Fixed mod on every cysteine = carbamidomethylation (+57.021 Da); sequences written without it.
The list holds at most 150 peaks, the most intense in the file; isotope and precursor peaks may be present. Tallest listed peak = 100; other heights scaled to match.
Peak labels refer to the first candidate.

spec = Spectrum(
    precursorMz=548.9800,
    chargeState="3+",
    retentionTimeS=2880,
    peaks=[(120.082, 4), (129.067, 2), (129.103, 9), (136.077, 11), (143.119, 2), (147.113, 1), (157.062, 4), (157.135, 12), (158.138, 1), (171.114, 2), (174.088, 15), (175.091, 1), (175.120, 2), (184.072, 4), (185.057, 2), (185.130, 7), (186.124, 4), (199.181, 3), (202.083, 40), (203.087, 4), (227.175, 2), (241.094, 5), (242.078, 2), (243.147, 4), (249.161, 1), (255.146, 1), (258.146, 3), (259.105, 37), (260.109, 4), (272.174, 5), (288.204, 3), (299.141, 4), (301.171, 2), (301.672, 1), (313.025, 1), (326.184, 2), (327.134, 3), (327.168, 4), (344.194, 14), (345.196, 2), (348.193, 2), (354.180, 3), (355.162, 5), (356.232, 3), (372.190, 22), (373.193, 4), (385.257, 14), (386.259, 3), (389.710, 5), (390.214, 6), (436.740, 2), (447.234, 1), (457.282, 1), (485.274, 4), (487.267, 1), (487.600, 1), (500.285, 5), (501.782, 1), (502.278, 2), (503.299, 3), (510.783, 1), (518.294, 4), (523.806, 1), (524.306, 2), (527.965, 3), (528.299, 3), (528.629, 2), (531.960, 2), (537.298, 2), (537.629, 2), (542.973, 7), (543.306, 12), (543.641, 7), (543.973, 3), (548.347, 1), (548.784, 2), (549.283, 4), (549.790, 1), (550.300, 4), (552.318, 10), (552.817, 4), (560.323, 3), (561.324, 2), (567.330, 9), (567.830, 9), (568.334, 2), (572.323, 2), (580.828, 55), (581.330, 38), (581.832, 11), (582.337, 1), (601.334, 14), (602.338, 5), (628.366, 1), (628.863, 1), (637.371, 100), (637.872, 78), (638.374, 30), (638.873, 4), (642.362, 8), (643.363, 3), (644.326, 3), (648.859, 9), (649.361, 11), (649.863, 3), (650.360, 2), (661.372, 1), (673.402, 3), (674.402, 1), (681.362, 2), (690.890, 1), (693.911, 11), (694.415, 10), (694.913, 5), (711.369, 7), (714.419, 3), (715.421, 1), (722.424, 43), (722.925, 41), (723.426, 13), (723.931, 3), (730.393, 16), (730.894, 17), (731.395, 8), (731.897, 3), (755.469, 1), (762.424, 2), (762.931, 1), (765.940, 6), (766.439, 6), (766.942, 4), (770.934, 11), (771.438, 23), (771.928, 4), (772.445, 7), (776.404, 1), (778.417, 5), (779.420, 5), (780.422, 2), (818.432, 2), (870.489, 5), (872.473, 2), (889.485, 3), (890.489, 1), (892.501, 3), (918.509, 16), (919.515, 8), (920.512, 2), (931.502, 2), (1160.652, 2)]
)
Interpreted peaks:
175.120,y1
1160.652,y9
580.828,y9(2+)
637.371,y10(2+)
693.911,y11(2+)
722.424,y12(2+)
765.940,y13(2+)
202.083,b2
259.105,b3
372.190,b4
485.274,b5
572.323,y9-NH3(2+)
628.366,y10-H2O(2+)
184.072,b2-H2O
185.057,b2-NH3
241.094,b3-H2O
242.078,b3-NH3
354.180,b4-H2O
355.162,b4-NH3
174.088,a2
344.194,a4
542.973,p-H2O(3+)
543.306,p-NH3(3+)
143.119,int(GI-CO)
171.114,int(GI)
199.181,int(II-CO)
227.175,int(II)
258.146,int(SGI)
175.091,a2 iso1
203.087,b2 iso1
260.109,b3 iso1
345.196,a4 iso1
373.193,b4 iso1
543.641,p-NH3(3+) iso1
543.973,p-NH3(3+) iso2
581.330,y9(2+) iso1
581.832,y9(2+) iso2
582.337,y9(2+) iso3
628.863,y10-H2O(2+) iso1
637.872,y10(2+) iso1
638.374,y10(2+) iso2
638.873,y10(2+) iso3
694.415,y11(2+) iso1
694.913,y11(2+) iso2
722.925,y12(2+) iso1
723.426,y12(2+) iso2
723.931,y12(2+) iso3
766.439,y13(2+) iso1
766.942,y13(2+) iso2
Assignment: NSGIIILRSCKIN[Deamidated]R (0.90)
Mods: deamidation on N13
Explained intensity: 61%
Backbone bonds with an ion: 6 of 13
Source protein: Copine-2 (CPNE2, Q96FN4)
Protein positions: 279-292
Measured neutral mass: 1643.918 Da

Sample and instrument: Sample source (organism): Homo sapiens. The protease here was trypsin. Which fragmentation method? HCD.